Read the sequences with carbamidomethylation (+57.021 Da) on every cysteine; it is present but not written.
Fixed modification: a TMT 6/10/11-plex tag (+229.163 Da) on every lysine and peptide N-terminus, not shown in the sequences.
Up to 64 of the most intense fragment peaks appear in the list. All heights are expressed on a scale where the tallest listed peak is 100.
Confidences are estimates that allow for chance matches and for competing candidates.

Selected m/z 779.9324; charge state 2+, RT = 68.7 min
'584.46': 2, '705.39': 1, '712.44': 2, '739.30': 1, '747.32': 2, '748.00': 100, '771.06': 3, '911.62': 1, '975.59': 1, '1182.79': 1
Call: M[+15.9949]QASLAQPAGLAR
Conf.: 0.90
Calculated mass: 1557.8500 Da; Mass error: +0.2 ppm; Backbone bonds with an ion: 1 of 12; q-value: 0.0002; Protein's organism: Paratrimastix pyriformis; Observed mass: 1557.850 Da; Residues the ladder does not order: M1-Q7, P8-R13
Fragment assignments:
ion	m/z
y6+	584.46
b7+	975.59
parent-H2O++	771.06

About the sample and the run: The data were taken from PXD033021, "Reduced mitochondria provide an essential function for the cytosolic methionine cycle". The sample derives from Paratrimastix pyriformis. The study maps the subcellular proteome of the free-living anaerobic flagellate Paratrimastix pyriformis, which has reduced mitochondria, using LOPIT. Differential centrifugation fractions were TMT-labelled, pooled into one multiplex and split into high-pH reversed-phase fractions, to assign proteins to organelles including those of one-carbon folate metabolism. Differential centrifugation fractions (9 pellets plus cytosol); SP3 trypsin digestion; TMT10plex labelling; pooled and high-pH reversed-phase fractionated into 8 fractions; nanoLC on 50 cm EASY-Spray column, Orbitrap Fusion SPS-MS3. Recorded for this sample: material: cells; tmt channels: differential centrifugation subcellular fractions (LOPIT). The proteins were cleaved with trypsin. Fragment spectra were generated by CID and measured on Orbitrap Fusion. Fragment masses are of low resolution, good to about 0.5 m/z.